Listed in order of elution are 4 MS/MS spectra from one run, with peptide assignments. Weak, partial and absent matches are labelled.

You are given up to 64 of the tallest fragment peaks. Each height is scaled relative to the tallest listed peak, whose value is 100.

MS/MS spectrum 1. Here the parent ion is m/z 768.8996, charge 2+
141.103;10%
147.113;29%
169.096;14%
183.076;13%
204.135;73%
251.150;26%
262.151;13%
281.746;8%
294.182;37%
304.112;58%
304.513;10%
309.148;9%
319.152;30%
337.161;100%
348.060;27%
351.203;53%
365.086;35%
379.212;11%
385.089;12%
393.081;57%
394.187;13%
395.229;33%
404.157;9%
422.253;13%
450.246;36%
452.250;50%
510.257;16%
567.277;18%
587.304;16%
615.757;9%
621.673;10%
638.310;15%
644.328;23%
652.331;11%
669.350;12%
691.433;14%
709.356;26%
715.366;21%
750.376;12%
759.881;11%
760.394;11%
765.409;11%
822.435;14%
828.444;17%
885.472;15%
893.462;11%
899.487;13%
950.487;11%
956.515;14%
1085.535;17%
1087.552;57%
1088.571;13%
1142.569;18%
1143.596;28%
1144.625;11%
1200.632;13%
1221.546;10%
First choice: AQHLHQLAAD[Carbamidomethyl]TFK - 55%; alternatively AQHLHQLAADTFK[Carbamidomethyl] - 20%
The fragments leave the site open.
Measured neutral mass: 1535.785 Da
Ions assigned, assuming the first: 147.113: y1 | 294.182: y2 | 395.229: y3 | 567.277: y4 | 638.310: y5 | 709.356: y6 | 822.435: y7 | 950.487: y8 | 1087.552: y9 | 1200.632: y10 | 669.350: y11(2+) | 337.161: b3 | 450.246: b4 | 587.304: b5 | 715.366: b6 | 828.444: b7 | 899.487: b8 | 1142.569: b10 | 183.076: b2-NH3 | 319.152: b3-H2O | 422.253: a4 | 760.394: parent-NH3(2+) | 251.150: HL internal

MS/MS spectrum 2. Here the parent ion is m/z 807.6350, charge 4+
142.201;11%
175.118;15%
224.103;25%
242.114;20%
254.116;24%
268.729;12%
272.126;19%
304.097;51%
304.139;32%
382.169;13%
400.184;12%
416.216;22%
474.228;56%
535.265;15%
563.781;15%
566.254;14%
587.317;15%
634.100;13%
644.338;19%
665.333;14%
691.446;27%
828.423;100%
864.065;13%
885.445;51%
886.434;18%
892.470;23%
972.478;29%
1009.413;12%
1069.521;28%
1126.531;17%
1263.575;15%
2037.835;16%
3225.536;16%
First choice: GPSGPP[Oxidation]GPDGNKGEP[Oxidation]GVVGAP[Oxidation]GTAGPSGPSGLP[Oxidation]GER - 35%
Measured neutral mass: 3226.511 Da
Ions assigned: 175.118: y1 | 474.228: y4 | 587.317: y5 | 644.338: y6 | 828.423: y8 | 885.445: y9 | 972.478: y10 | 1069.521: y11 | 535.265: y11(2+) | 1126.531: y12 | 563.781: y12(2+) | 242.114: b3 | 566.254: b7 | 1263.575: b14 | 224.103: b3-H2O | 254.116: P[Oxidation]GT-H2O internal | 272.126: P[Oxidation]GT internal | 400.184: P[Oxidation]GTAG internal

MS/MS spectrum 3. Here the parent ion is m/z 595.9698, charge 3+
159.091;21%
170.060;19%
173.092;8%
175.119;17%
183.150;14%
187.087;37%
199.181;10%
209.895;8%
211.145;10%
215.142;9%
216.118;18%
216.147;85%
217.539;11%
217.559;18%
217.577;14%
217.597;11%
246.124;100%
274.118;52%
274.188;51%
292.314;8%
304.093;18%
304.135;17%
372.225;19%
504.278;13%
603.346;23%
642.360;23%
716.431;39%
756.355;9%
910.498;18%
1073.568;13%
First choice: SWNDPLYH[Carbamidomethyl]LVTEVR - 75%
Measured neutral mass: 1784.888 Da
Ions assigned: 175.119: y1 | 274.188: y2 | 504.278: y4 | 603.346: y5 | 716.431: y6 | 1073.568: y8 | 642.360: y10(2+) | 274.118: b2 | 246.124: a2 | 183.150: PL-CO internal | 211.145: PL internal | 159.091: W immonium

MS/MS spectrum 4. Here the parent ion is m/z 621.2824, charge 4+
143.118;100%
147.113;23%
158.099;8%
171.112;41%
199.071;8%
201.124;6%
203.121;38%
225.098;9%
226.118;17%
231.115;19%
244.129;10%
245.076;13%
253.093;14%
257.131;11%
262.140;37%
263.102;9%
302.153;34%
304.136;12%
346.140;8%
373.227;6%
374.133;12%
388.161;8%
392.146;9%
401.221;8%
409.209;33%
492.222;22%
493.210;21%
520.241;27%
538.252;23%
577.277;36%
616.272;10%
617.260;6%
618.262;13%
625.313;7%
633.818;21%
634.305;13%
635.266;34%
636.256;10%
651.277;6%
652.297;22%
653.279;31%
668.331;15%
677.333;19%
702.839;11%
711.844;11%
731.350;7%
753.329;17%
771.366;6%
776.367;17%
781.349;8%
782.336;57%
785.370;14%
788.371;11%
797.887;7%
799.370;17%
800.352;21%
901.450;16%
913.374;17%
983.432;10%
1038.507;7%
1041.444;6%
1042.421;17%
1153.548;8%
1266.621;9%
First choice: unassigned
Measured neutral mass: 2481.100 Da

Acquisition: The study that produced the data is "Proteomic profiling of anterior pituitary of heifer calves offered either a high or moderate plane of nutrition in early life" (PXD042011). Sample origin: Bos taurus. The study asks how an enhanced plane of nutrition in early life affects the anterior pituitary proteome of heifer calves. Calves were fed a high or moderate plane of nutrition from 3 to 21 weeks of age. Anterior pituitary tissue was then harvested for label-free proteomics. Recorded for this sample: material: anterior pituitary; treatment: high plane of nutrition; time: 21 weeks of age. Proteins were digested with trypsin. Data were collected with HCD fragmentation on Q Exactive HF.